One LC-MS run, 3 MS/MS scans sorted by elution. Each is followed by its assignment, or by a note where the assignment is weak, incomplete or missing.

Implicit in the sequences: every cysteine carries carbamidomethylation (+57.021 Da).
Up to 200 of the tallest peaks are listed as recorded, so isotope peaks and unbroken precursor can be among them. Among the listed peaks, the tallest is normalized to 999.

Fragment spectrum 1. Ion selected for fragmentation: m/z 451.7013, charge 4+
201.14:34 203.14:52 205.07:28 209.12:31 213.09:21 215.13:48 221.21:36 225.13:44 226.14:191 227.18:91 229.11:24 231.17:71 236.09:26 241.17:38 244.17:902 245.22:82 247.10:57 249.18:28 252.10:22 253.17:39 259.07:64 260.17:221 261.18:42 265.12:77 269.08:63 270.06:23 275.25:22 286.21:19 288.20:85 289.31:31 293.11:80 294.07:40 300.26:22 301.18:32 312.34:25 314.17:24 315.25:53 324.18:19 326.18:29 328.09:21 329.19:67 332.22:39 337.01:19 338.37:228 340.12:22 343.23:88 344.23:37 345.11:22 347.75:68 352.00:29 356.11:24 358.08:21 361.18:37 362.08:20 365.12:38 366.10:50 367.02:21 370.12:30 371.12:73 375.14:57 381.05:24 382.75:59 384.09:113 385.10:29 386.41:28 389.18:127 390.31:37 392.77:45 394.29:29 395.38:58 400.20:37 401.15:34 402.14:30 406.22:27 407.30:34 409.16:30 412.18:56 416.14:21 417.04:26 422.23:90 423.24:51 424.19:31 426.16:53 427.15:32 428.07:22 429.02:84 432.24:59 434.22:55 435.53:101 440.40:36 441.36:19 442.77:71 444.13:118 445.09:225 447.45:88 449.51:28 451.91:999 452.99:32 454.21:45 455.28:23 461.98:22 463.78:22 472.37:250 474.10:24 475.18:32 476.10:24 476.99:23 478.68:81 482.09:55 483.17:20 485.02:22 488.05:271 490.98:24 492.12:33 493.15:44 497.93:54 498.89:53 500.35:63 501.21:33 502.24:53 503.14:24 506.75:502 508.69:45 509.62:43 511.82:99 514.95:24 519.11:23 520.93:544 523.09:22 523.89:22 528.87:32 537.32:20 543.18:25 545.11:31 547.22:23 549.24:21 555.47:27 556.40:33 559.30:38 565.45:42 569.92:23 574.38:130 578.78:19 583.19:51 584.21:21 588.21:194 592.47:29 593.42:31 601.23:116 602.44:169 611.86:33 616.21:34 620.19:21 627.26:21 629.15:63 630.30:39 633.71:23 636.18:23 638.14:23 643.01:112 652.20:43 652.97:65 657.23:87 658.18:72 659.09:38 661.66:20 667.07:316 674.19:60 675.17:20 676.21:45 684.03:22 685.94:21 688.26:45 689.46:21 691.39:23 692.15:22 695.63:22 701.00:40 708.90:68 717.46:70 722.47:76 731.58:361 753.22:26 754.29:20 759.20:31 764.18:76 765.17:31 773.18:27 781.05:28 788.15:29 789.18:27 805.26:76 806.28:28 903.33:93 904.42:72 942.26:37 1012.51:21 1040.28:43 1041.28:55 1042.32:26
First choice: GT(-18.01)FTMHMDHYEEVPK
Match confidence: 45%
Also possible: GTFT(-18.01)MHMDHYEEVPK (prob. 40%)
The doubt is over which residue is modified.
From protein: Elongation factor G (fusA, P80868) | Taxon: Bacillus subtilis | Neutral mass: 1802.776 Da
Marked peaks for the leading candidate:
226.14 y2-H2O
244.17 y2
260.17 a3
288.20 b3
343.23 y3
371.12 b4-H2O
389.18 b4
390.31 b4 13C
429.02 y10^3
445.09 b11^3
447.45 precursor-H2O^4
472.37 y4
488.05 b12^3
511.82 b9-H2O^2
520.93 b9^2
574.38 y9^2
601.23 y5
602.44 b10^2
643.01 y10^2
657.23 b6
667.07 b11^2
722.47 b12-H2O^2
731.58 b12^2
903.33 b8

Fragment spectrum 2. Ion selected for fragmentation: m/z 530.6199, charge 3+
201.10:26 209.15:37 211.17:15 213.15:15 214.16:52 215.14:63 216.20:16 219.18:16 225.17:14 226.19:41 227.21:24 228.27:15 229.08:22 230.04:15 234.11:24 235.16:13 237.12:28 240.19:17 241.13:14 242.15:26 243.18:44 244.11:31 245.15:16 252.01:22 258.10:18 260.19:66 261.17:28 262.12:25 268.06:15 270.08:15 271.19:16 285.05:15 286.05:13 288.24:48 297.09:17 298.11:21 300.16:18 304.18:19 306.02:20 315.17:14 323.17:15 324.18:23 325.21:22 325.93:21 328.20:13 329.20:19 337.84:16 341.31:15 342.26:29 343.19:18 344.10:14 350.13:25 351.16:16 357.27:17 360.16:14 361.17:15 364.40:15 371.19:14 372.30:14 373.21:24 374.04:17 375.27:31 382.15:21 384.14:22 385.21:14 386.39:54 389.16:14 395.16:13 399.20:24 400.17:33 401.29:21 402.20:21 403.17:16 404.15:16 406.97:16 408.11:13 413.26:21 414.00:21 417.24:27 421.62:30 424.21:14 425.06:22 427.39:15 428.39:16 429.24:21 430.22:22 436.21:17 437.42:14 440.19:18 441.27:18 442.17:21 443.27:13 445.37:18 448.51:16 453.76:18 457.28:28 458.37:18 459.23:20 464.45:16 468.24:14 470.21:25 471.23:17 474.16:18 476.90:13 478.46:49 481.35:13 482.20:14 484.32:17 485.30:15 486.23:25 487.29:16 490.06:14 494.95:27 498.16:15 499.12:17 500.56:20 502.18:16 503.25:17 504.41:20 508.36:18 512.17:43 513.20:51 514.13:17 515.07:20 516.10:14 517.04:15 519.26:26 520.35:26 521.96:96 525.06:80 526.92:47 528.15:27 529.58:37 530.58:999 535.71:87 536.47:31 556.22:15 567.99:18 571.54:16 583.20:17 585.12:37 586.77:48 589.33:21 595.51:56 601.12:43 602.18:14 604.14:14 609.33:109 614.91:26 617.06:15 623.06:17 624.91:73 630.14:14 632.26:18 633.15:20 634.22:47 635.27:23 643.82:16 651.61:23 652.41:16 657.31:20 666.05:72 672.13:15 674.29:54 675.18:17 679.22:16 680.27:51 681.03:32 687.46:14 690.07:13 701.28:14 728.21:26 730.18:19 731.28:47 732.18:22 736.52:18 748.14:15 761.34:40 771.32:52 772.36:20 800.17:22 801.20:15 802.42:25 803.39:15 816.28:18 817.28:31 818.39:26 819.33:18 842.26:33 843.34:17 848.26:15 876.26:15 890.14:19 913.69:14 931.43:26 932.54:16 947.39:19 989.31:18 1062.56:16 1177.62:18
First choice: KNVADGYAHNFLIK
Match confidence: 99%
Chemical formula: C73H112N20O20 | Precursor mass error: +1.1 ppm | Backbone bonds with an ion: 12 of 13 | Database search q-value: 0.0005 | From protein: Large ribosomal subunit protein bL9 (rplI, P37437) | Taxon: Bacillus subtilis | Neutral mass: 1588.838 Da
Marked peaks:
215.14 a2
243.18 b2
260.19 y2
373.21 y3
386.39 y6^2
413.26 b4
520.35 y4
535.71 b10^2
585.12 b6
609.33 b11^2
624.91 y11^2
634.22 y5
635.27 y5 13C
666.05 b12^2
674.29 y12^2
731.28 y13^2
771.32 y6
772.36 y6 13C
842.26 y7
843.34 y7 13C
1062.56 y9
1177.62 y10

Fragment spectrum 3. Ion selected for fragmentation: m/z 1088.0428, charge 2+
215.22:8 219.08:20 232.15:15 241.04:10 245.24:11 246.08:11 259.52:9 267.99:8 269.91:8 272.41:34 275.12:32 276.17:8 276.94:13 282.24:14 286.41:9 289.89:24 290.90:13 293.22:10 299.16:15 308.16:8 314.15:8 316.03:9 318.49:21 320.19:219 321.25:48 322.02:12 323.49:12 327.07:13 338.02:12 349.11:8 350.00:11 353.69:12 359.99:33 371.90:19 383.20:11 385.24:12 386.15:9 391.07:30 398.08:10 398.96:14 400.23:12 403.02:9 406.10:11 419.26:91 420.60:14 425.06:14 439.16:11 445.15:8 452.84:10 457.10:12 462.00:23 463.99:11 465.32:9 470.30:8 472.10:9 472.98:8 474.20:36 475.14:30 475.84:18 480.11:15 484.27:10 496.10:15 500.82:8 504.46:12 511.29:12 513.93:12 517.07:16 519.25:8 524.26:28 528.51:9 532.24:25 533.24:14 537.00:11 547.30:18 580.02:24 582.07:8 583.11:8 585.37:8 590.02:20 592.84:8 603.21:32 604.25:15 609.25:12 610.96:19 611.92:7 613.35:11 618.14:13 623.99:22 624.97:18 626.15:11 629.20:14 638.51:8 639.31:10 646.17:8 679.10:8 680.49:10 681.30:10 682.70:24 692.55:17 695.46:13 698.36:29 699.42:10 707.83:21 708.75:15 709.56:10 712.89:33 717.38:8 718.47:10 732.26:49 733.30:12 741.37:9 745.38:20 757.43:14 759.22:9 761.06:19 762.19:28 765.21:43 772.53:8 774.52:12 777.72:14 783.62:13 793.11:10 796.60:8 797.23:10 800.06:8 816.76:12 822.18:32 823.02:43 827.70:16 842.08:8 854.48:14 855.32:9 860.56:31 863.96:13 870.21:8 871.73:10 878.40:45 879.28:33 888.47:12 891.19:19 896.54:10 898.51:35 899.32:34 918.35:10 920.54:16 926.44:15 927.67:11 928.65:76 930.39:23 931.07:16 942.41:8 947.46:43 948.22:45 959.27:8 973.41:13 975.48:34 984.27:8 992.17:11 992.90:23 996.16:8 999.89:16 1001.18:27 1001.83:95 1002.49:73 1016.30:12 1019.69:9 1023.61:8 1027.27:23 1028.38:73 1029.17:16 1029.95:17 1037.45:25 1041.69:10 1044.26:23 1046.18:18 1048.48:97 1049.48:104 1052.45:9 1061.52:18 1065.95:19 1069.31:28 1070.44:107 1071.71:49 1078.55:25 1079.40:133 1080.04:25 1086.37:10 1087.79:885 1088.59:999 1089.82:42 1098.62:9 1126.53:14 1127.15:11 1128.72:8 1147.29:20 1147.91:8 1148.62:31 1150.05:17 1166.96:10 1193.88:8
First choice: TAFVLNDHEVTSKEEALDR isolated at M+1
Match confidence: 80%
Also possible: TAFVLN(+0.98)DHEVTSKEEALDR (prob. 20%)
Deamidation and a 13C precursor both add about 1 Da.
From protein: Adenine deaminase (adeC, P39761) | Taxon: Bacillus subtilis | Neutral mass: 2174.071 Da (M+1 peak)
Marked peaks for the leading candidate:
320.19 b3
385.24 y3-H2O
419.26 b4
474.20 y4
532.24 b5
603.21 y5
604.25 y5 13C
732.26 y6
733.30 y6 13C
860.56 y7
878.40 y15^2
898.51 b8
930.39 y8-NH3
947.46 y8
1001.83 y17^2
1048.48 y9
1078.55 precursor-H2O^2
1079.40 precursor-NH3^2
1126.53 b10

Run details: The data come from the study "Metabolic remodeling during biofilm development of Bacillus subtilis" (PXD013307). The sample was sourced from Bacillus subtilis subsp. subtilis NCIB 3610 = ATCC 6051 = DSM 10. Experimental condition: strain: NCIB 3610; material: pellicle biofilm cells; time: 32 h. The peptides come from proteins digested with trypsin. The peptide ions were fragmented by HCD. Low-resolution MS/MS; allow 0.5 m/z on fragment masses.